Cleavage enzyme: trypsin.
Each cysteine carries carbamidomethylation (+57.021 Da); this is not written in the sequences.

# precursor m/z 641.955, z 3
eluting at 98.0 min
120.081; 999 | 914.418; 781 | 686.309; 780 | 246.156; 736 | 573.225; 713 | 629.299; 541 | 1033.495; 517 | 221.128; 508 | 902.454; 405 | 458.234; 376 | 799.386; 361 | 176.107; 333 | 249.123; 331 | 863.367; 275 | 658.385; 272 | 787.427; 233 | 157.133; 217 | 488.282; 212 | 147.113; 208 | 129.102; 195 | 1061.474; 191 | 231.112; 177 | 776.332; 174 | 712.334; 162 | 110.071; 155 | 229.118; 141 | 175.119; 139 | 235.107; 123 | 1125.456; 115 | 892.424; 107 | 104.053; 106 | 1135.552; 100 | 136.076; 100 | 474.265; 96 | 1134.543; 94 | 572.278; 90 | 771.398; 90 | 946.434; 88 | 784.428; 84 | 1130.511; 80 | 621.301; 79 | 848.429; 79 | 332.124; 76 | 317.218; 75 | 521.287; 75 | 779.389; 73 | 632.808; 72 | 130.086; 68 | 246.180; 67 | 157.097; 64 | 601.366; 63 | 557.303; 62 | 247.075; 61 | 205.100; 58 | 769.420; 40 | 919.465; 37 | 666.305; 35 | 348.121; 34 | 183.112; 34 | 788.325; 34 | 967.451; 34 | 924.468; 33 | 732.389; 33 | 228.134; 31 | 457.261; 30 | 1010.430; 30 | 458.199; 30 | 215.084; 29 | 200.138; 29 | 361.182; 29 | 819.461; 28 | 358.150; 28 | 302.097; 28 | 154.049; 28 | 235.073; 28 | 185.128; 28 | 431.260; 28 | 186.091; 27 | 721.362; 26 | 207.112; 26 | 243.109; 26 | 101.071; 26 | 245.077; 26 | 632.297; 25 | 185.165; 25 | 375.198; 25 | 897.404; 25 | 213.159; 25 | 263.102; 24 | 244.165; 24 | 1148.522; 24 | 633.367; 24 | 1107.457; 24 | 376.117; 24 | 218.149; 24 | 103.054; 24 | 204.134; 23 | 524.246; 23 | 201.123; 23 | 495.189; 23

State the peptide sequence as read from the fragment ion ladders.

Precursor m/z 641.955 at 3+ works out to 1922.843 Da neutral mass.

y ladder from the C-terminus, baseline water + proton = 19.018:
y1 175.119: +156.101 = R
y2 246.156: +71.037 = A
y3 361.182: +115.026 = D
y4 458.234: +97.052 = P
y5 572.278: +114.044 = N
y6 629.299: +57.021 = G
y7 776.332: +147.033 = M(+15.99)
y8 863.367: +87.035 = S
y9 1010.430: +147.063 = F
y10 1125.456: +115.026 = D
Last y -> MH+ (whole peptide): 798.39 = an open gap

b series, N-terminal residue first, counted from a proton (1.007):
b(n) 458.199: +457.192 = an open gap
b(n) 573.225: +115.026 = D
b(n) 686.309: +113.084 = L/I
b(n) 799.386: +113.077 = L/I
b(n) 914.418: +115.032 = D
b(n) 1148.522: +234.104 = a gap consistent with A + Y, or F + S, or H + P

The steps fix {457.192}DLLDFSM[+15.9949]GNPDAR, where a mass stands for residues that they leave open. L is written for L/I.

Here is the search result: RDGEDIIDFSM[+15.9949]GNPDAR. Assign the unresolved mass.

457.192 Da is RDGE, whose residues add up to 457.192.
Peptide mass: 1922.843 Da (calculated).

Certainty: 99%
Fragment matches: 104.053 imm(M); 120.081 imm(F); 175.119 y1; 201.123 int(DI-CO); 207.112 int(FS-CO); 229.118 int(DI); 235.073 int(SM[+15.9949]); 235.107 int(FS); 245.077 int(ED); 246.156 y2; 263.102 int(DF); 302.097 int(DGE); 361.182 y3; 458.199 b4; 458.234 y4; 572.278 y5; 573.225 b5; 629.299 y6; 686.309 b6; 712.334 y7-CH4SO; 771.398 a7; 776.332 y7; 799.386 b7; 863.367 y8; 914.418 b8; 946.434 y9-CH4SO; 1010.430 y9; 1107.457 y10-H2O; 1125.456 y10; 1130.511 b10-H2O; 1148.522 b10